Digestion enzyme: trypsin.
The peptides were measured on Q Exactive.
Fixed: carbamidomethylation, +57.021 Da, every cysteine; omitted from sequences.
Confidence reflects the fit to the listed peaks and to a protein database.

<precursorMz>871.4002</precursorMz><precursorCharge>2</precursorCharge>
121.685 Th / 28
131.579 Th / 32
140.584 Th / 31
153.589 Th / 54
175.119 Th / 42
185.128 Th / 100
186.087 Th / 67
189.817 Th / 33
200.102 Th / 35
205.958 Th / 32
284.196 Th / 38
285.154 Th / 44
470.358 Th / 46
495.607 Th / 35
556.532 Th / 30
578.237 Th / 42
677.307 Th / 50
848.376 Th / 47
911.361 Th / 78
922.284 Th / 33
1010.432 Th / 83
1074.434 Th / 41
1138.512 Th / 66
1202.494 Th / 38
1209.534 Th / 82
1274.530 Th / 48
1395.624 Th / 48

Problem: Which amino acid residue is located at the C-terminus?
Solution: R, that is, arginine.

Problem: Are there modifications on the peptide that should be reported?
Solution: Yes, it has oxidation on M10.

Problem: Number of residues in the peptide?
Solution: Number of residues: 15.

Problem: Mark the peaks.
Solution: 175.12 is y1, 578.24 is y4, 677.31 is y5, 911.36 is y7, 1074.43 is y8, 1202.49 is y9, 185.13 is b2, 284.20 is b3, 1010.43 is y8-64, 1209.53 is y10-64, 285.15 is internal VGQ

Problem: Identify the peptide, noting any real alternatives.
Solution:
#1 LAVGQAQYSM[+15.9949]VCNER: 0.99

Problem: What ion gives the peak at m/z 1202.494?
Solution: m/z 1202.494 = y9; the last 9 residues (QYSMVCNER), charge 1+.